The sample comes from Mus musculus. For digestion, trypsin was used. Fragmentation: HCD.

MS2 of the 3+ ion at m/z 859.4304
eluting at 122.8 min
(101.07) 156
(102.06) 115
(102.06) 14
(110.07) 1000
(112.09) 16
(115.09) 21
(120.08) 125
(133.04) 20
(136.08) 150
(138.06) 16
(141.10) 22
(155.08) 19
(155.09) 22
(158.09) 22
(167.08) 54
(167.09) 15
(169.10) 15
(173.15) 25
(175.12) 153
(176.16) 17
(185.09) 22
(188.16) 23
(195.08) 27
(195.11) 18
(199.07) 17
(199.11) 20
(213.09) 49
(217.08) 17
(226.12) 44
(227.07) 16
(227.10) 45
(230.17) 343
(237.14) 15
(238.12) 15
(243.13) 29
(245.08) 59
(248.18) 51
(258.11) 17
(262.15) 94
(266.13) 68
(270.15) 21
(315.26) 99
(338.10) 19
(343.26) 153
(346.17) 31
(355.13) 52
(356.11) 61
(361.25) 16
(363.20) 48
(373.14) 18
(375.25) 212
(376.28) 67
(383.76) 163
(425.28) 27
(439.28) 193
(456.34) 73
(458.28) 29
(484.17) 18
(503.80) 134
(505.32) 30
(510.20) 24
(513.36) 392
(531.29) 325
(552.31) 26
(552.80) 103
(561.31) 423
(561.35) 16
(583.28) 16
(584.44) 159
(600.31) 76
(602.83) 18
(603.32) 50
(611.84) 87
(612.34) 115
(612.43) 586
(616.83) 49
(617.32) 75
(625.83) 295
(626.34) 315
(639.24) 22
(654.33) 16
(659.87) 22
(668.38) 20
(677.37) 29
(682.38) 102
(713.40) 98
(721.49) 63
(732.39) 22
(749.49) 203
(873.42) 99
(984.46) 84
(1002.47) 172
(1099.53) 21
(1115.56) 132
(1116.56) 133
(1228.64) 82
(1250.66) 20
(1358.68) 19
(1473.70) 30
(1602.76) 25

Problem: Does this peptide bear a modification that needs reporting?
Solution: Yes. On the peptide: a TMT 6/10/11-plex tag on the N-terminus, carbamidomethylation on C13 and phosphorylation on S15.

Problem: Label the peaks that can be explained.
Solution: y1 +R (175.12) | y2 +S (262.15) | y3 +T (363.20) | y5 +PA (531.29) | b1 +(+229.16)-I (343.26) | b2 +I (456.34) | b3 +G (513.36) | b4 +V (612.43) | b5 +H (749.49) | b5(2+) (375.25) | b6(2+) +Q (439.28) | b7(2+) +E (503.80) | b8(2+) +D (561.31) | b9 +E (1250.66) | b9(2+) (625.83) | b10(2+) +L (682.38) | y1-NH3 (158.09) | y3-NH3 (346.17) | y6-H3PO4 (600.31) | y7-H3PO4 (713.40) | y8-H3PO4 (873.42) | y9-H3PO4 (1002.47) | y10-H3PO4 (1115.56) | y11-H3PO4 (1228.64) | b8-H2O(2+) (552.31) | b8-NH3(2+) (552.80) | b9-H2O(2+) (616.83) | b9-NH3(2+) (617.32) | a1 (315.26) | a4 (584.44) | a5 (721.49) | int. PA-CO (141.10) | int. PA (169.10) | int. ED-CO (217.08) | int. ED-H2O (227.07) | int. VH (237.14) | int. EL (243.13) | int. ED (245.08) | int. QE (258.11) | int. HQ (266.13) | int. PAT (270.15) | int. QED-H2O (355.13) | int. QED (373.14) | int. HQED (510.20) | imm Q (101.07) | imm E (102.06) | imm H (110.07) | imm R-NH3 (112.09) | imm C(cam) (133.04) | cleaved tag (230.17) | b9(2+) iso1 (626.34) | y10-H3PO4 iso1 (1116.56)

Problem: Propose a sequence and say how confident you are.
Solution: (+229.16)-IIGVHQEDELLEC(+57.02)LS(+79.97)PATSR
Probability: 0.99

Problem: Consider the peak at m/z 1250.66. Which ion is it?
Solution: The ion b9 gives the peak at m/z 1250.66; it corresponds to the first 9 residues (IIGVHQEDE), charge 1+.

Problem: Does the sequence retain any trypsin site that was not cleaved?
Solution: No.

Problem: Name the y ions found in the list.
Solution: y1, y2, y3 and y5.